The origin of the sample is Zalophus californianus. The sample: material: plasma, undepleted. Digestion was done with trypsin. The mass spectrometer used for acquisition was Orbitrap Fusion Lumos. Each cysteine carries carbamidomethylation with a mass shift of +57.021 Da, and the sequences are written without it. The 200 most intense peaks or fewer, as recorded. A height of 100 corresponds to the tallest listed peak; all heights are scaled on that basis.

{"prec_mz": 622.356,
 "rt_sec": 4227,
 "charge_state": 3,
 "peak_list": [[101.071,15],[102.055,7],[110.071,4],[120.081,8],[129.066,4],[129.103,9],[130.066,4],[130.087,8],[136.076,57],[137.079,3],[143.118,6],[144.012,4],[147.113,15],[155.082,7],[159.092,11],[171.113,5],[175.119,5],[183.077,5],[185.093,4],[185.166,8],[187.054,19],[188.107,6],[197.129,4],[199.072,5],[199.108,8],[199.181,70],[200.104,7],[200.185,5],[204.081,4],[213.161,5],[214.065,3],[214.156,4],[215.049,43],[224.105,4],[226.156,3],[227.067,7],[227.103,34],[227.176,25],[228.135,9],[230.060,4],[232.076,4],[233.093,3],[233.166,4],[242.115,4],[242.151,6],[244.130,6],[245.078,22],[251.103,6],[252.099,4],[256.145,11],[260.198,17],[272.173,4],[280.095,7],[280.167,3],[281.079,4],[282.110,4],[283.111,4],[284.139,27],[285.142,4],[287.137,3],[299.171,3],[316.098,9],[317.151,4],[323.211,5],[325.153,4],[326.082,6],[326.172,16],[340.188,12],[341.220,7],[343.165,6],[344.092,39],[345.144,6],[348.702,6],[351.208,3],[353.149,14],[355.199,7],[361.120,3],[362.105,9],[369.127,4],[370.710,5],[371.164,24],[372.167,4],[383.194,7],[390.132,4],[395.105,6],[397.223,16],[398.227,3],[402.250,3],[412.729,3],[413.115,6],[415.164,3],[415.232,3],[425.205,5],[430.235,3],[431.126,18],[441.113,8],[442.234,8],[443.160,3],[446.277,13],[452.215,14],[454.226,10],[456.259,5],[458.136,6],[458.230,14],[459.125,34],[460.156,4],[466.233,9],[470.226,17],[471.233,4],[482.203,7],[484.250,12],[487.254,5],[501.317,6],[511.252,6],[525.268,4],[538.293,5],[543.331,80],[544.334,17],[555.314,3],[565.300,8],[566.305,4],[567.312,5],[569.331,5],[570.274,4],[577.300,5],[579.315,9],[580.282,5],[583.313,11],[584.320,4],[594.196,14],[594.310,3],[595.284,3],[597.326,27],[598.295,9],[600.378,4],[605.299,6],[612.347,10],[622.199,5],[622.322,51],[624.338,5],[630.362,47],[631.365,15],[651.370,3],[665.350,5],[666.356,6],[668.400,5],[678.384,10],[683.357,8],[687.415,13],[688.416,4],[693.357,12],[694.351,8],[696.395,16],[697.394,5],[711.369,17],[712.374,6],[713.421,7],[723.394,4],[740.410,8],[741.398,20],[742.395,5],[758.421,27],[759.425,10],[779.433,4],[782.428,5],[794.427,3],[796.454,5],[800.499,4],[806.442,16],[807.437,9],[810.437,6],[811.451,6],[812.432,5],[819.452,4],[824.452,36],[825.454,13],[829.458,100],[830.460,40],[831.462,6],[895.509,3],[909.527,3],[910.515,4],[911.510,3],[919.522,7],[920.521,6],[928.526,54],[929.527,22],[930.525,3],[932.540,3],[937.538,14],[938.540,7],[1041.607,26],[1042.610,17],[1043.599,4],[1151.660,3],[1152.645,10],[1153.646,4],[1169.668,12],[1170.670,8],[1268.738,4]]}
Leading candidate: LLSGPEVQLVAQSPWLK, probability 0.99
Protein's organism: Zalophus californianus
Order not shown by the fragments: S3-E6
Marked peaks: 147.113 is y1; 260.198 is y2; 446.277 is y3; 543.331 is y4; 630.362 is y5; 758.421 is y6; 829.458 is y7; 415.232 is y7++; 928.526 is y8; 1041.607 is y9; 1169.668 is y10; 1268.738 is y11; 227.176 is b2; 597.326 is b6; 696.395 is b7; 824.452 is b8; 937.538 is b9; 129.103 is y1-H2O; 130.087 is y1-NH3; 612.347 is y5-H2O; 740.410 is y6-H2O; 741.398 is y6-NH3; 370.710 is y6-H2O++; 811.451 is y7-H2O; 812.432 is y7-NH3; 910.515 is y8-H2O; 456.259 is y8-NH3++; 1151.660 is y10-H2O; 1152.645 is y10-NH3; 579.315 is b6-H2O; 678.384 is b7-H2O; 806.442 is b8-H2O; 919.522 is b9-H2O; 199.181 is a2; 569.331 is a6; 668.400 is a7; 796.454 is a8; 143.118 is internal VA-CO; 155.082 is internal GP; 171.113 is internal VA; 185.093 is internal SP; 185.166 is internal LV-CO; 199.108 is internal PE-CO; 200.104 is internal AQ; 213.161 is internal LV; 214.156 is internal QL-CO; 224.105 is internal SGP-H2O; 227.103 is internal PE; 228.135 is internal VQ; 242.115 is internal SGP; 242.151 is internal QL; 256.145 is internal PW-CO; 284.139 is internal PW; 287.137 is internal AQS; 299.171 is internal VAQ; 326.172 is internal PEV; 341.220 is internal VQL; 355.199 is internal LSGP; 383.194 is internal GPEV; 397.223 is internal PWL; 567.312 is internal PEVQL; 101.071 is Q immonium; 102.055 is E immonium; 159.092 is W immonium; 200.185 is a2 iso1; 285.142 is internal PW iso1; 398.227 is internal PWL iso1; 544.334 is y4 iso1; 631.365 is y5 iso1; 697.394 is b7 iso1; 742.395 is y6-NH3 iso1; 759.425 is y6 iso1; 825.454 is b8 iso1; 830.460 is y7 iso1; 831.462 is y7 iso2; 911.510 is y8-H2O iso1; 920.521 is b9-H2O iso1; 929.527 is y8 iso1; 930.525 is y8 iso2; 938.540 is b9 iso1; 1042.610 is y9 iso1; 1153.646 is y10-NH3 iso1; 1170.670 is y10 iso1